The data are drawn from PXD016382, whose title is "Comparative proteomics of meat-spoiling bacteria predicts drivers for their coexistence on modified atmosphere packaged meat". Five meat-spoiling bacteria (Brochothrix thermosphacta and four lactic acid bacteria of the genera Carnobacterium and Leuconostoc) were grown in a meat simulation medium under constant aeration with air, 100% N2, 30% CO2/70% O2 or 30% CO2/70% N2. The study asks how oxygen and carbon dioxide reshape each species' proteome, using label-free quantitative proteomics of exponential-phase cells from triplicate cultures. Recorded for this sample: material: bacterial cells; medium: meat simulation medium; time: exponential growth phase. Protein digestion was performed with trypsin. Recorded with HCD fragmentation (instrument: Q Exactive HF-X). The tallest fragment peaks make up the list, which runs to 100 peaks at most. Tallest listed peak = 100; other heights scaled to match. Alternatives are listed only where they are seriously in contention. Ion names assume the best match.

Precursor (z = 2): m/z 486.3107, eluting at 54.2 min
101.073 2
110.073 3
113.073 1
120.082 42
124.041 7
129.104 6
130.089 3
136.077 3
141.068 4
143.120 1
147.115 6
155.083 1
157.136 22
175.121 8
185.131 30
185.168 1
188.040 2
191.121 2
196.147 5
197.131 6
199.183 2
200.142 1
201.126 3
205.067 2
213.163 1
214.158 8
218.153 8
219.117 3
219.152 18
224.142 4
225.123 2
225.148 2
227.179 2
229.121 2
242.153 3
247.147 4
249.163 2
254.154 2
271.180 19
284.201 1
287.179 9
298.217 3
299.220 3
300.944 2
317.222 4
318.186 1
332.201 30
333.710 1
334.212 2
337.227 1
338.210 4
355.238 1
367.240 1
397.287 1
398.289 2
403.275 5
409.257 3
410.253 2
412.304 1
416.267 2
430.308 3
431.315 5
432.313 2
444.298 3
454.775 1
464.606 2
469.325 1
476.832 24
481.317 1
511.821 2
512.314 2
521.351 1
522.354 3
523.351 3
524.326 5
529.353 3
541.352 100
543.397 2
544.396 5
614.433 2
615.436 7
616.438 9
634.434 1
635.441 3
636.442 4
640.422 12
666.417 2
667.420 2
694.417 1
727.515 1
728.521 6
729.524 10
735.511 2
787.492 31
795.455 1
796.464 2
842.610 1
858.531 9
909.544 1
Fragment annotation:
y1 +R	175.121
y4 +GVL	444.298
y5 +P	541.352
y5²⁺	271.180
y6 +V	640.422
y7 +F	787.492
y8 +A	858.531
b2 +LA	185.131
b3 +F	332.201
y5-NH3	524.326
a2	157.136
int(PG)	155.083
int(VL-CO)	185.168
int(AF-CO)	191.121
int(VP)	197.131
int(VL)	213.163
int(AF)	219.117
int(FV-CO)	219.152
int(FV)	247.147
int(VPG)	254.154
int(AFV)	318.186
int(PGVL)	367.240
imm F	120.082
Sequence: LAFVPGVLR
Conf.: 0.99
Mods: none; Molecular formula: C47H78N12O10; Theoretical neutral mass: 970.5964 Da; Precursor neutral mass: 970.607 Da; Order not fixed by the main ion series: G6-L8
Probable second peptide in the scan: QLLAIIVAK (2+), giving y1 147.115, y2 218.153, b2 242.153, y3 317.222, b3 355.238, y4 430.308, y5 543.397, y6 614.433, y7 727.515